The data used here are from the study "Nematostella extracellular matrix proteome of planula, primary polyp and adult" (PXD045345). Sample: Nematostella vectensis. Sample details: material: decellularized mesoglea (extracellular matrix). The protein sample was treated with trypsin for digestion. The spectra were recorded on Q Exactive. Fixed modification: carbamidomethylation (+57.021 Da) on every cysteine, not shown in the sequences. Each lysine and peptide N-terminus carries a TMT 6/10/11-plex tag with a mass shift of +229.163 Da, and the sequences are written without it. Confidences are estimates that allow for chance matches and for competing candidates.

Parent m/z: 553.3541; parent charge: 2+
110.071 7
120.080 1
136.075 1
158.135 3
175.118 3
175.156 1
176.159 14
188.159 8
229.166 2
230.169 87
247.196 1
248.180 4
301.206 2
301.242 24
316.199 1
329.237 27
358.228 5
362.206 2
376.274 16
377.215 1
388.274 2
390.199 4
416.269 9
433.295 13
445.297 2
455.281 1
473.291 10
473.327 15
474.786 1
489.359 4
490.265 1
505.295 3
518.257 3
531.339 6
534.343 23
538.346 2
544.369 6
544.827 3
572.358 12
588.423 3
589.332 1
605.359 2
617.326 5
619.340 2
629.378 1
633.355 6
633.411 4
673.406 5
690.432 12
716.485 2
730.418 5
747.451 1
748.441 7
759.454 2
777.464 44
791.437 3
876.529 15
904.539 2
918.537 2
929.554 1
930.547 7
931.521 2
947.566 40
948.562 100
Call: VSGVTGK
Estimated probability: 99%
Calculated mass: 1104.6909 Da | Bonds covered: 6 of 6 | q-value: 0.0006 | Source protein: TOG domain-containing protein (NEMVEDRAFT_v1g168356, A7SAH1) | Organism: Nematostella vectensis | Observed mass: 1104.694 Da
Matched peaks:
m/z 230.169: tag ion
m/z 301.242: a1
m/z 329.237: b1
m/z 376.274: y1
m/z 388.274: a2
m/z 416.269: b2
m/z 433.295: y2
m/z 445.297: a3
m/z 455.281: b3-H2O
m/z 473.291: b3
m/z 534.343: y3
m/z 572.358: b4
m/z 633.411: y4
m/z 673.406: b5
m/z 690.432: y5
m/z 759.454: y6-H2O
m/z 777.464: y6